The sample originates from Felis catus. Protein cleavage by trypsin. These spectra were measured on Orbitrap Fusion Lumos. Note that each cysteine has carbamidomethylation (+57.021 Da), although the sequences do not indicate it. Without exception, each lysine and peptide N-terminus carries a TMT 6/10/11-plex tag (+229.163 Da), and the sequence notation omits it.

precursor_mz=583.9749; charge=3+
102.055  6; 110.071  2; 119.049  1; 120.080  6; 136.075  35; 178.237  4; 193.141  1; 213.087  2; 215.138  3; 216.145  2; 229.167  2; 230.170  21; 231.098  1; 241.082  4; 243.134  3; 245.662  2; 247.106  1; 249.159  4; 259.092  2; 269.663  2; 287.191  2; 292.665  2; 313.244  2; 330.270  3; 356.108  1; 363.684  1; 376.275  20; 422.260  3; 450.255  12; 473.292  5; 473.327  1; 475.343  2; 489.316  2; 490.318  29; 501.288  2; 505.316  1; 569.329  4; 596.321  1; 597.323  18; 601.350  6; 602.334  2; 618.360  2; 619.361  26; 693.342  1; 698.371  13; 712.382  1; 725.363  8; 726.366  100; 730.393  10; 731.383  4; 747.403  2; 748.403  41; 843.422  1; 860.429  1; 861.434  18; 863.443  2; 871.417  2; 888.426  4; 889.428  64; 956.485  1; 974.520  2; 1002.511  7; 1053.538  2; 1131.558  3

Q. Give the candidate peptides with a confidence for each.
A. GYFEYIEENK - confident, 99%

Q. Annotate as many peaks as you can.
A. [(726.37, "b4"), (889.43, "b5"), (748.40, "y4"), (136.08, "imm. Y"), (490.32, "y2"), (619.36, "y3"), (230.17, "whole tag"), (376.28, "y1"), (861.43, "a5"), (597.32, "b3"), (698.37, "a4"), (450.26, "b2"), (730.39, "y4-H2O"), (1002.51, "b6"), (120.08, "imm. F"), (102.06, "imm. E"), (601.35, "y3-H2O"), (473.29, "y2-NH3"), (569.33, "a3"), (241.08, "internal EE-H2O"), (731.38, "y4-NH3"), (243.13, "internal IE"), (1131.56, "b7"), (422.26, "a2"), (215.14, "internal IE-CO"), (287.19, "b1"), (871.42, "b5-H2O"), (259.09, "internal EE"), (974.52, "a6"), (245.66, "y2++"), (602.33, "y3-NH3"), (231.10, "internal EE-CO")]

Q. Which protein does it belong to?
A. Uncharacterized protein (HNRNPU, A0ABI7WM29), residues 256 to 265.

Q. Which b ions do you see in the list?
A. b1, b2, b3, b4, b5, b6 and b7.